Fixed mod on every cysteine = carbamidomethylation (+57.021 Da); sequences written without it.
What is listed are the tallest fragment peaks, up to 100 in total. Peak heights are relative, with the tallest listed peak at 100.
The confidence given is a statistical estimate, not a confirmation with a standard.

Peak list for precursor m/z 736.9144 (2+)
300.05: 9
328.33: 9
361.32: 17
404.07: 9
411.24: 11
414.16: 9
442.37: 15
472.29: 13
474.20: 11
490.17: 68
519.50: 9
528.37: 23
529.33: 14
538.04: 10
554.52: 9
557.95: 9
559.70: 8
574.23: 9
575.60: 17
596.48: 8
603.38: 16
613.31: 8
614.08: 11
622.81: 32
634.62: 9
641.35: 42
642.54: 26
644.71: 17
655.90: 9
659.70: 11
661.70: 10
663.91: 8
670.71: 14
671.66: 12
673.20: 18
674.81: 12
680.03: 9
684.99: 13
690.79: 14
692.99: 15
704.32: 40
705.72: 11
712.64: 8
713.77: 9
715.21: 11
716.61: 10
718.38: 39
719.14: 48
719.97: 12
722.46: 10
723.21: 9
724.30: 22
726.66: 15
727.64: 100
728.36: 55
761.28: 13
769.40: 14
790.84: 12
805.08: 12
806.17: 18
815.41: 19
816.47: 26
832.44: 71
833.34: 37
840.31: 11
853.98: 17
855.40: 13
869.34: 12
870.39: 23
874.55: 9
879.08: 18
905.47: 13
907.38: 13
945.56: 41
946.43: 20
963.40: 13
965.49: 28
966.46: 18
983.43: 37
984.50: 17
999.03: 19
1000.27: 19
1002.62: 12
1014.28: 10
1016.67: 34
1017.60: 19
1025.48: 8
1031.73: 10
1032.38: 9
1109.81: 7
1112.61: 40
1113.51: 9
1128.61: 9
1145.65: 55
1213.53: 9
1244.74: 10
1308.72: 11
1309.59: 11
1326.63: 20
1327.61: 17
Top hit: DLVEAIQTLETLK (confidence 0.99)
Modified residues: none
Theoretical neutral mass: 1471.8134 Da
Error: +0.6 ppm
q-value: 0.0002
Protein match: Plant heme peroxidase family profile domain-containing protein (KP509_09G055900, A0A8T2U0F1)
Residues: 162-174
Species: Ceratopteris richardii
Measured neutral mass: 1471.814 Da
Order taken from the database: D1-L2
Interpreted peaks:
ion	m/z
y3	361.32
y4	490.17
y5	603.38
y6	704.32
y7	832.44
y8	945.56
y9	1016.67
y10	1145.65
y11	1244.74
y11^2	622.81
b3	328.33
b5	528.37
b6	641.35
b7	769.40
b8	870.39
b9	983.43
b10	1112.61
b11	1213.53
b12	1326.63
b12^2	663.91
y4-18	472.29
b9-18	965.49
b12-18	1308.72
b12-17	1309.59
a3	300.05
a6	613.31
parent-18^2	727.64
y7 M+1	833.34
y8 M+1	946.43
b9 M+1	984.50
y9 M+1	1017.60
b10 M+1	1113.51
b12 M+1	1327.61

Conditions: Derived from Ceratopteris richardii. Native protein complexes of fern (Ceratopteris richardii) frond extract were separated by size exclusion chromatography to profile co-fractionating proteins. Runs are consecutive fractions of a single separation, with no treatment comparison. The sample: run type: fraction series; material: frond extract; extract: native extract, size exclusion chromatography. Peptides were produced with trypsin as the protease. Tandem mass spectra were obtained on Orbitrap Fusion. Fragment m/z values are accurate only to about 0.5.